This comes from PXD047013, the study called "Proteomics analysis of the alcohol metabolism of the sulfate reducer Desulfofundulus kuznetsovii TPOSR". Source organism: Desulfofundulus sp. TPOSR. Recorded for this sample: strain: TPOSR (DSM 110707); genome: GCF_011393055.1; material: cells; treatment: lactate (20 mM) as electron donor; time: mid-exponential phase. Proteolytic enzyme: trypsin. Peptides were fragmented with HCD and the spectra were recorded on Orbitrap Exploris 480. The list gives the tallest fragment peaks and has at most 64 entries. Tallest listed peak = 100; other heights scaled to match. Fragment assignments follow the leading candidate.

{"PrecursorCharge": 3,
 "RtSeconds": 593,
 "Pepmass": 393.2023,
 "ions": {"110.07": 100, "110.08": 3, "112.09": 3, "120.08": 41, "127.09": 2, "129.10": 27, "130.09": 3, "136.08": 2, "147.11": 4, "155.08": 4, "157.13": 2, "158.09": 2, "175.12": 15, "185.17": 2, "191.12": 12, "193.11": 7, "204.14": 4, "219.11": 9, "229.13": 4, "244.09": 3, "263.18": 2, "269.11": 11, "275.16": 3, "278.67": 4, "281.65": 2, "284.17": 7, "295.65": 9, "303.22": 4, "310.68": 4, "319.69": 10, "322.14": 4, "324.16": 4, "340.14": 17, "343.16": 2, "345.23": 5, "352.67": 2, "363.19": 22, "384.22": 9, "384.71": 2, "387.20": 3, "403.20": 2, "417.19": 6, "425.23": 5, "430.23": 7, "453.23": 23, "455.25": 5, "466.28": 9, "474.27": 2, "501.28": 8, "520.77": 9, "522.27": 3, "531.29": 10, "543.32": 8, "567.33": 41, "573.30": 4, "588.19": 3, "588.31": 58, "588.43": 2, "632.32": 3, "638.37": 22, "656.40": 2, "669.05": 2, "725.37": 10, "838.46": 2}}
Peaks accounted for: 175.12 y1 +R; 345.23 y3 +VA; 474.27 y4 +E; 531.29 y5 +G; 588.31 y6 +G; 725.37 y7 +H; 363.19 y7^2; 838.46 y8 +I; 455.25 y9^2 +A; 520.77 y10^2 +M; 269.11 b2 +HM; 340.14 b3 +A; 453.23 b4 +I; 295.65 b5^2 +H; 324.16 b6^2 +G; 352.67 b7^2 +G; 417.19 b8^2 +E; 158.09 y1-17; 229.13 y2-17; 322.14 b3-18; 425.23 a4; 387.20 precursor-18^3; 244.09 int GGE; 343.16 int GGEV; 110.07 imm H; 112.09 imm R-17
Plausible peptides:
* HMAIHGGEVAR (99%)
Elemental formula: C49H80N18O14S
Theoretical neutral mass: 1176.5822 Da
Precursor error: +2.4 ppm
Matched intensity: 54%
Bond coverage: 9 of 10
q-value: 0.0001
Protein match: acetyl-CoA C-acetyltransferase (SAMN02745219_03168, A0A1M6LK81)
Observed mass: 1176.585 Da